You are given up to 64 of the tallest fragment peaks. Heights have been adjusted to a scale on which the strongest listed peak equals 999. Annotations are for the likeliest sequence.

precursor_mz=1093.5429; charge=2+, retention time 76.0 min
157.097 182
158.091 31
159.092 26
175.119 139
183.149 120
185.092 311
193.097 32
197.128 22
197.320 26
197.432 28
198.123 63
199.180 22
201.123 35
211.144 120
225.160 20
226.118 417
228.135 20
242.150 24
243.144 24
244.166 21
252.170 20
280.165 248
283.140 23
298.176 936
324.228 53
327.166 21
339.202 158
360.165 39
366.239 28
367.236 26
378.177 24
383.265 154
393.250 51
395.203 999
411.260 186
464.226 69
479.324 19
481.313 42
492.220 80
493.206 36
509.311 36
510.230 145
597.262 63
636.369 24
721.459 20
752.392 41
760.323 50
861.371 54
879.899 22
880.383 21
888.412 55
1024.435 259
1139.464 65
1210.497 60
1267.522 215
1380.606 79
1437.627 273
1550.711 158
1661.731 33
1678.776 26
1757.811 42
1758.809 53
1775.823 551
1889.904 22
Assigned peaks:
ion	m/z
a2	157.10
y1-NH3	158.09
y1	175.12
internal-PL-CO	183.15
b2	185.09
internal-PQ-CO	198.12
internal-PL	211.14
internal-PQ	226.12
internal-GLG	228.14
internal-QL	242.15
b3-H2O	280.17
b3	298.18
internal-PLL	324.23
internal-LPQ	339.20
y3-NH3	378.18
a4	383.27
b4-H2O	393.25
y3	395.20
b4	411.26
y4-H2O	492.22
y4-NH3	493.21
internal-PQLGL	509.31
y4	510.23
y5	597.26
b6	636.37
y6	760.32
y7	861.37
y16-NH3++	879.90
y16++	888.41
y8	1024.44
y9	1139.46
y10	1210.50
y11	1267.52
y12	1380.61
y13	1437.63
y14	1550.71
y15-NH3	1661.73
y15	1678.78
y16-H2O	1757.81
y16-NH3	1758.81
y16	1775.82
Suggested sequence: SPLLPQLGLGADYTYSN(deam)GYR, 0.99
Modified residues: deamidation on N17; Elemental formula: C99H148N24O32; Monoisotopic mass: 2185.0691 Da; Matched intensity: 91%; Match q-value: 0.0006; Protein match: Outer membrane protein TolC (tolC, P02930); Location: 58-77; Residues the ladder does not order: S1-P2, G18-Y19

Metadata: The sample was taken from Escherichia coli. Protease: trypsin. For these measurements the instrument was Q Exactive and fragmentation was done by HCD.